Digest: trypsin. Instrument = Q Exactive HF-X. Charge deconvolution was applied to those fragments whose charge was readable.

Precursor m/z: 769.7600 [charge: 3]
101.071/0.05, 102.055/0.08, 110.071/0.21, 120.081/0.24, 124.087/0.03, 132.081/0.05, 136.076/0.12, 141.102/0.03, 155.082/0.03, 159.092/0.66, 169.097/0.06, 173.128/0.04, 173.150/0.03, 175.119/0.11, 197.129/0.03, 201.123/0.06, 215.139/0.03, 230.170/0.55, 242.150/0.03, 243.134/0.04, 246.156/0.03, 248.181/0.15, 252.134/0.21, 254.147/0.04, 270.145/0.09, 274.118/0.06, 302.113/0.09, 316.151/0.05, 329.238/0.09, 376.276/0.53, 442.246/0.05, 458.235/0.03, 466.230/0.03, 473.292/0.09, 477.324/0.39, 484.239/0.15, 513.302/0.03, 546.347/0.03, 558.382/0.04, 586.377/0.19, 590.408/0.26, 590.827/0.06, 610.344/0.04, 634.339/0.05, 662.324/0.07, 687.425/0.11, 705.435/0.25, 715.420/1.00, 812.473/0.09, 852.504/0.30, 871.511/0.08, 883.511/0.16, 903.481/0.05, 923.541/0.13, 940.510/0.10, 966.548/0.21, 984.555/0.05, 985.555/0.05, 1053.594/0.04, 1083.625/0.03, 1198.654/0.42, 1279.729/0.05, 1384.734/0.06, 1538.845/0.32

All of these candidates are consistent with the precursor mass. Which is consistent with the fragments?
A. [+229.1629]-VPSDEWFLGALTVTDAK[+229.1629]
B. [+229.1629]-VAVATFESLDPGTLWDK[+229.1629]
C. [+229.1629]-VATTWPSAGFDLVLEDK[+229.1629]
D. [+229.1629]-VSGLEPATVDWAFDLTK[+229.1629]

Best fit: D
Counting the matched b and y ions gives 2 for A, 3 for B, 4 for C and 16 for D.

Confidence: near certain, 99%
Peak assignments: 102.055 Imm-E, 120.081 Imm-F, 141.102 int PA-CO, 159.092 Imm-W, 169.097 int PA, 173.128 int TV-CO, 197.129 int LT-H2O, 201.123 int TV, 215.139 int LT, 230.170 tag ion, 243.134 int LE, 252.134 int PAT-H2O, 270.145 int PAT, 274.118 int DW-CO, 302.113 int DW, 316.151 int TVD, 329.238 b1, 376.276 y1, 473.292 b3, 477.324 y2, 484.239 int PATVD, 558.382 a4, 586.377 b4, 590.408 y3, 687.425 y4-H2O, 705.435 y4, 715.420 b5, 812.473 b6, 852.504 y5, 883.511 b7, 923.541 y6, 966.548 b8-H2O, 984.555 b8, 985.555 b8 iso1, 1083.625 b9, 1198.654 b10, 1384.734 b11